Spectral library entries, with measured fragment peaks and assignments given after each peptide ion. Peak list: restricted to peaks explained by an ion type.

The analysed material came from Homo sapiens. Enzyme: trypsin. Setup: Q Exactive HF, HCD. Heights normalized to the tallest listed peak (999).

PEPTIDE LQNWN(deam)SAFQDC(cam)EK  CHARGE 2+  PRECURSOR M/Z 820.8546
129.1026	660	y1-18
147.1124	98	y1
159.0917	98	immonium W
225.1244	201	b2-17
242.1496	722	b2
356.1923	387	b3
436.1885	210	y3
551.2124	257	y4
679.2719	121	y5
826.3465	266	y6
897.3791	269	y7
984.4186	455	y8
1099.4376	999	y9
1285.5188	300	y10
1399.5414	378	y11
Match confidence: 99%